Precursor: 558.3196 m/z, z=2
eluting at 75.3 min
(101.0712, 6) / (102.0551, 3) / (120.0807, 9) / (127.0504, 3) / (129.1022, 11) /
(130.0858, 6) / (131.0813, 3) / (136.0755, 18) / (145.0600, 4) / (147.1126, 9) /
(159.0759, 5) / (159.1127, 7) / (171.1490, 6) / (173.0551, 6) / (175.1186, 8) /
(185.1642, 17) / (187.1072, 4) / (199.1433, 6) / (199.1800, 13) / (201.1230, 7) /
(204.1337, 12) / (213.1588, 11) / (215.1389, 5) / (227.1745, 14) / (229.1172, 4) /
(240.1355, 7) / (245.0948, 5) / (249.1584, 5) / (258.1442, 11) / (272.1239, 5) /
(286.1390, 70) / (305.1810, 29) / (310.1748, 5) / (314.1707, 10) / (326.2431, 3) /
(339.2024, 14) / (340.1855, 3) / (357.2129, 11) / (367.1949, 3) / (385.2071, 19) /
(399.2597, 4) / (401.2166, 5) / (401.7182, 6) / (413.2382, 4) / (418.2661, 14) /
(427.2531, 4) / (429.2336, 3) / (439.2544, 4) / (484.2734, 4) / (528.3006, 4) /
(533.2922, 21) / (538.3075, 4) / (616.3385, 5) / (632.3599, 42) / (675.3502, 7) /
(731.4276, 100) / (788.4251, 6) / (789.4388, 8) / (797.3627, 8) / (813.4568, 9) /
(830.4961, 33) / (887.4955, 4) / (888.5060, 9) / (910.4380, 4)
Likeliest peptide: GDLVVVDITGK (0.99)
PTMs: none | Theoretical neutral mass: 1114.6234 Da | Matched intensity: 70% | Cleavages seen: 9 of 10
Matched peaks:
129.1022: y(1)-H2O
130.0858: y(1)-NH3
131.0813: int. TG-CO
145.0600: a(2)
147.1126: y(1)
159.0759: int. TG
171.1490: int. VV-CO
173.0551: b(2)
185.1642: int. LV-CO
187.1072: y(2)-NH3
199.1433: int. VV
201.1230: int. DL-CO
204.1337: y(2)
213.1588: int. LV
215.1389: int. IT
229.1172: int. DL
258.1442: a(3)
286.1390: b(3)
305.1810: y(3)
314.1707: int. VVD
357.2129: y(7)-H2O++
367.1949: b(4)-H2O
385.2071: b(4)
413.2382: int. VVVD
418.2661: y(4)
427.2531: int. DLVV
429.2336: int. VDIT
484.2734: b(5)
533.2922: y(5)
632.3599: y(6)
731.4276: y(7)
830.4961: y(8)

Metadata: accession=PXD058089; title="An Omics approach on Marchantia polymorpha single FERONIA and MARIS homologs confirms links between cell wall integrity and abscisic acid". Sample species: Marchantia polymorpha. Recorded for this sample: run type: fraction series; material: thallus with rhizoids; pooled conditions: Tak-1, Tak-2, Mpfer-1, Mpmri-1; extract: strong cation exchange fractionation; fraction: SCX fraction 5. The proteins had been digested by trypsin. The instrument was Q Exactive Plus, and the fragmentation method was HCD.